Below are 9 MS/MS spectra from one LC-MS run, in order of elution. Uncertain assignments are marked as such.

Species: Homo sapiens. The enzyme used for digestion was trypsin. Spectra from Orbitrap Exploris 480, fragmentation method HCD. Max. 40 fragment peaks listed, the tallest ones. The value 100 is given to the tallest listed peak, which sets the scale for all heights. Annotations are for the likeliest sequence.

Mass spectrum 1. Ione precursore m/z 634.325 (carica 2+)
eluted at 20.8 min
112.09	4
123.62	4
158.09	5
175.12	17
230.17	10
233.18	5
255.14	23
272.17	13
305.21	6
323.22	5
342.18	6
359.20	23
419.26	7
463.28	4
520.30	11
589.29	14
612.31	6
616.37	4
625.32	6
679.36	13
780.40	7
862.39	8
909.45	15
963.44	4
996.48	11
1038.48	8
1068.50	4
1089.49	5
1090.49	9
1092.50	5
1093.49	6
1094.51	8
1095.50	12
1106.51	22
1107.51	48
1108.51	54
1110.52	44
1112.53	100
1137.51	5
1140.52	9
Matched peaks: 175.12: y1 | 272.17: y2 | 359.20: y3 | 589.29: y5 | 862.39: y8 | 463.28: b2 | 679.36: b4 | 780.40: b5 | 909.45: b6 | 996.48: b7 | 158.09: y1-NH3 | 255.14: y2-NH3 | 342.18: y3-NH3 | 625.32: p-H2O++ | 112.09: immonium R-NH3 | 305.21: whole tag
Putative peptide: [TMTpro]-TGSETESPR [almost certain]
Share of listed intensity explained: 31%; Protein: Fibrinogen alpha chain (FGA, P02671); Protein positions: 279-287; Protein's organism: Homo sapiens

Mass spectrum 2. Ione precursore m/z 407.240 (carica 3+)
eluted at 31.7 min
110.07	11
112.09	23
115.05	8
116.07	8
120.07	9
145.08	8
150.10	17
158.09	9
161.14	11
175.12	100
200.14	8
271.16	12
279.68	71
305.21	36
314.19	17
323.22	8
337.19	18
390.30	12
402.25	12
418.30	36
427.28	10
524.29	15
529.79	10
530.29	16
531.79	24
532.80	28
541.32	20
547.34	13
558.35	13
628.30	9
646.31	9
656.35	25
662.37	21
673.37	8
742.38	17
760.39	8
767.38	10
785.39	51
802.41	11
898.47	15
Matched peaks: 175.12: y1 | 558.35: y4 | 279.68: y4++ | 673.37: y5 | 337.19: y5++ | 802.41: y6 | 418.30: b1 | 547.34: b2 | 662.37: b3 | 158.09: y1-NH3 | 314.19: y2-NH3 | 427.28: y3-NH3 | 541.32: y4-NH3 | 271.16: y4-NH3++ | 656.35: y5-NH3 | 785.39: y6-NH3 | 390.30: a1 | 112.09: immonium R-NH3 | 305.21: whole tag
Putative peptide: [TMTpro]-LEDNIRR [highly likely]
Share of listed intensity explained: 66%; Protein: Apolipoprotein L1 (APOL1, O14791); Protein positions: 151-157; Protein's organism: Homo sapiens

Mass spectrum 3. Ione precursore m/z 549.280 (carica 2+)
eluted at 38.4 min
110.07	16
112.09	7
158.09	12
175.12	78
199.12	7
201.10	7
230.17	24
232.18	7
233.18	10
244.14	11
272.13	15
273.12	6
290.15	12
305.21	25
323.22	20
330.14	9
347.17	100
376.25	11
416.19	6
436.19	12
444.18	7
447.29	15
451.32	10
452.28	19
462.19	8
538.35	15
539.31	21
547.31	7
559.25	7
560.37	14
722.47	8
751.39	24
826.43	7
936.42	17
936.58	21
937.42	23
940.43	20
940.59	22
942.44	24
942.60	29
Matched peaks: 175.12: y1 | 290.15: y2 | 347.17: y3 | 462.19: y4 | 559.25: y5 | 452.28: b1 | 539.31: b2 | 751.39: b4 | 158.09: y1-NH3 | 272.13: y2-H2O | 273.12: y2-NH3 | 330.14: y3-NH3 | 444.18: y4-H2O | 112.09: immonium R-NH3 | 305.21: whole tag
Putative peptide: [TMTpro]-FSPDGN[Deamidated]R [almost certain]
Share of listed intensity explained: 49%; Protein: WD repeat-containing protein 1 (WDR1, O75083); Protein positions: 197-203; Protein's organism: Homo sapiens

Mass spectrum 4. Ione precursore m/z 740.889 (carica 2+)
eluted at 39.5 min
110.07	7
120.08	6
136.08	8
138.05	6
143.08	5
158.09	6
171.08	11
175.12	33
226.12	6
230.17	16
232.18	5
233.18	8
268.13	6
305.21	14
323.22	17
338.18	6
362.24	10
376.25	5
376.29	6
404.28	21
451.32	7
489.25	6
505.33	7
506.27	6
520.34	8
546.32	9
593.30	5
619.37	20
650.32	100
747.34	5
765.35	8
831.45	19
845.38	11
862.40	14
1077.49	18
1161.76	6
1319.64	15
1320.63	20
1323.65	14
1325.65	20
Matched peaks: 175.12: y1 | 338.18: y2 | 506.27: y4 | 593.30: y5 | 650.32: y6 | 765.35: y7 | 862.40: y8 | 1077.49: y10 | 404.28: b1 | 505.33: b2 | 619.37: b3 | 831.45: b5 | 158.09: y1-NH3 | 489.25: y4-NH3 | 747.34: y7-H2O | 845.38: y8-NH3 | 376.29: a1 | 136.08: immonium Y | 305.21: whole tag
Putative peptide: [TMTpro]-VTNPDGSPAYR [almost certain]
Share of listed intensity explained: 60%; Protein: Complement C3 (C3, P01024); Protein positions: 376-386; Protein's organism: Homo sapiens

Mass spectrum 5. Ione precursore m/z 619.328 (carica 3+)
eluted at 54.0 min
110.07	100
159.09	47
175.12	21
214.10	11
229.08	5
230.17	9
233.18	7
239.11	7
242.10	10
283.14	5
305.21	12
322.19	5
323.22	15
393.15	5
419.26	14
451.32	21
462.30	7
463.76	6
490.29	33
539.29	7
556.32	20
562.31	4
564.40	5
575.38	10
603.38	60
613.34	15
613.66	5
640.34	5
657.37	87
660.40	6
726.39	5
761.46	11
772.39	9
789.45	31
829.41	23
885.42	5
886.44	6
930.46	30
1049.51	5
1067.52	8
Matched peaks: 175.12: y1 | 556.32: y5 | 657.37: y6 | 772.39: y7 | 829.41: y8 | 930.46: y9 | 1067.52: y10 | 419.26: b1 | 490.29: b2 | 603.38: b3 | 789.45: b4 | 463.76: b5++ | 539.29: y5-NH3 | 640.34: y6-NH3 | 1049.51: y10-H2O | 462.30: a2 | 575.38: a3 | 761.46: a4 | 239.11: internal-HT | 283.14: internal-PGQ | 110.07: immonium H | 159.09: immonium W | 305.21: whole tag
Putative peptide: [TMTpro]-NALWHTGN[Deamidated]TPGQVR [almost certain]
Share of listed intensity explained: 80%

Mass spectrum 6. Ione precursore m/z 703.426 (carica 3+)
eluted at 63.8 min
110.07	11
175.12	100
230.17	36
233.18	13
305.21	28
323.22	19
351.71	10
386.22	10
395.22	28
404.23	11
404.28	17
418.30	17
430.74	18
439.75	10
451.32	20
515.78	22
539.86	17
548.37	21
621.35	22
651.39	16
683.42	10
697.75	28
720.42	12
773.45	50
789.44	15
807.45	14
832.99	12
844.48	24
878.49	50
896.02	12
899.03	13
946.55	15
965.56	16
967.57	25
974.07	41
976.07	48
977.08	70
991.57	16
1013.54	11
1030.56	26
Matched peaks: no ion series assigned
Putative peptide: unknown

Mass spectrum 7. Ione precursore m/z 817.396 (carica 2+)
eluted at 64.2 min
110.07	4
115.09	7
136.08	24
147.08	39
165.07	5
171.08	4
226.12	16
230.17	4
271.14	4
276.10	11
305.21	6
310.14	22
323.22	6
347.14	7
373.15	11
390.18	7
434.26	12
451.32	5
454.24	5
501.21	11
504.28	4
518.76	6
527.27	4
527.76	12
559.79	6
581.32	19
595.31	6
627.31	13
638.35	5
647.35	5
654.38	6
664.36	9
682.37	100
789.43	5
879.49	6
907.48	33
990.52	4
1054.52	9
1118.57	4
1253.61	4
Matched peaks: 147.08: y1 | 310.14: y2 | 434.26: b1 | 581.32: b2 | 682.37: b3 | 907.48: b5 | 1054.52: b6 | 1253.61: b8 | 664.36: b3-H2O | 990.52: b6-CH4SO | 1118.57: b7-CH4SO | 654.38: a3 | 879.49: a5 | 226.12: internal-PQ | 271.14: internal-QAA | 276.10: internal-QM[Oxidation] | 347.14: internal-M[Oxidation]QA | 373.15: internal-PQM[Oxidation] | 501.21: internal-PQM[Oxidation]Q | 136.08: immonium Y | 305.21: whole tag
Putative peptide: [TMTpro]-EFTPQM[Oxidation]QAAYQ [almost certain]
Share of listed intensity explained: 76%; Protein: Hemoglobin subunit delta (HBD, P02042); Protein positions: 122-132; Protein's organism: Homo sapiens

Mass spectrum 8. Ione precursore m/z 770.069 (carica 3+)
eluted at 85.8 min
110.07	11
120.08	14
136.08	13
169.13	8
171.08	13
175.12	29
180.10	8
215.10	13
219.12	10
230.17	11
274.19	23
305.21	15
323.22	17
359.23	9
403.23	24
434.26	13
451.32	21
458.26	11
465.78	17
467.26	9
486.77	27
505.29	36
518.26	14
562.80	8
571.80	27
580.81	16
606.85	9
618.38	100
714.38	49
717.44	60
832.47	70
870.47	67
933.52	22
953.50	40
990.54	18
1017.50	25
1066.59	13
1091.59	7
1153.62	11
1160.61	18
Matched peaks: 175.12: y1 | 274.19: y2 | 403.23: y3 | 518.26: y4 | 714.38: y6 | 870.47: y8 | 1017.50: y9 | 434.26: b1 | 505.29: b2 | 618.38: b3 | 717.44: b4 | 832.47: b5 | 933.52: b6 | 990.54: b7 | 1091.59: b8 | 953.50: y9-CH4SO | 1066.59: y10-CH4SO | 1153.62: y11-CH4SO | 1160.61: b9-H2O | 215.10: internal-VD | 305.21: whole tag
Putative peptide: [TMTpro]-EAIVDTGTSLM[Oxidation]VGPVDEVR [almost certain]
Share of listed intensity explained: 72%; Protein: Cathepsin D (CTSD, P07339); Protein positions: 291-309; Protein's organism: Homo sapiens

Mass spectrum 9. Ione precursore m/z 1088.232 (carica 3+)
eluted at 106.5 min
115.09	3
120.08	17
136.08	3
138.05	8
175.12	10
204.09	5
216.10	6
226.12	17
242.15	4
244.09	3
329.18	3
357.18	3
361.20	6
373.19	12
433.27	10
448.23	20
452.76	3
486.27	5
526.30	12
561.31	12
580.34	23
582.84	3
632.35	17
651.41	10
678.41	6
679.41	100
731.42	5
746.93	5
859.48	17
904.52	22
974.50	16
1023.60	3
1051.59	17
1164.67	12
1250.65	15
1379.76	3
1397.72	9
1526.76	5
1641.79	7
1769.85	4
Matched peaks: 175.12: y1 | 361.20: y2 | 448.23: y3 | 561.31: y4 | 632.35: y5 | 731.42: y6 | 859.48: y7 | 974.50: y8 | 1250.65: y10 | 1397.72: y11 | 1526.76: y12 | 1641.79: y13 | 1769.85: y14 | 433.27: b1 | 580.34: b2 | 679.41: b3 | 904.52: b5 | 1051.59: b6 | 1164.67: b7 | 1379.76: b9 | 651.41: a3 | 1023.60: a6 | 216.10: internal-SQ | 226.12: internal-PQ | 242.15: internal-QL | 244.09: internal-QN[Deamidated] | 329.18: internal-ISQ | 357.18: internal-LQN[Deamidated] | 373.19: internal-PQF | 486.27: internal-PQFI | 120.08: immonium F | 136.08: immonium Y
Putative peptide: [TMTpro]-QFVPQFISQLQN[Deamidated]EFYLDQVALSWR as its M+1 isotope [highly likely]
Share of listed intensity explained: 90%; Protein: Collagen alpha-2(VI) chain (COL6A2, P12110); Protein positions: 72-95; Protein's organism: Homo sapiens